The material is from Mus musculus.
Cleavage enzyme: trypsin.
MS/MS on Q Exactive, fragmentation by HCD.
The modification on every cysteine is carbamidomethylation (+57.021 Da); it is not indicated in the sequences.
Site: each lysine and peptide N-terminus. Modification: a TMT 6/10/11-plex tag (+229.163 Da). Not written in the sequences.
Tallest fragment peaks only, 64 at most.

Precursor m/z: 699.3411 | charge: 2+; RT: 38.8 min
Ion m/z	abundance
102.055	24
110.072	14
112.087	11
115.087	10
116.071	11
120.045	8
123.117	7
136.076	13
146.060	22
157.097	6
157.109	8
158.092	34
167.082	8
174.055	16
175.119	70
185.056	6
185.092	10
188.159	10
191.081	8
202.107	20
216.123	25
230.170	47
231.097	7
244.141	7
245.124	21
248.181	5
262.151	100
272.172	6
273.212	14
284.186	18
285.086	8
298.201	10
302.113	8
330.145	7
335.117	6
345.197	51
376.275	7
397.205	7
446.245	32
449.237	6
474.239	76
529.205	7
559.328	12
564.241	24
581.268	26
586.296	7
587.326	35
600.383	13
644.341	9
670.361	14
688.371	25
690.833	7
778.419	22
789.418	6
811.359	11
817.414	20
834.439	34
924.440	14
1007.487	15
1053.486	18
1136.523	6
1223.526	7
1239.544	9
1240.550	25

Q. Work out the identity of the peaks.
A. 175.12 = y1, 262.15 = y2, 581.27 = y4, 811.36 = y6, 924.44 = y7, 1053.49 = y8, 345.20 = b1, 474.24 = b2, 587.33 = b3, 688.37 = b4, 817.41 = b5, 1007.49 = b6, 1136.52 = b7, 157.11 = y1-H2O, 158.09 = y1-NH3, 244.14 = y2-H2O, 245.12 = y2-NH3, 564.24 = y4-NH3, 670.36 = b4-H2O, 446.25 = a2, 559.33 = a3, 789.42 = a5, 690.83 = precursor-NH3++, 231.10 = int(TE), 102.06 = E immonium, 112.09 = R-NH3 immonium, 230.17 = whole tag

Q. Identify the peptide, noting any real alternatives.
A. DEITEW(kyn)ESR
Certainty: highly likely, 90%
Other possibilities: none in contention

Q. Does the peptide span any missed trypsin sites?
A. None were missed.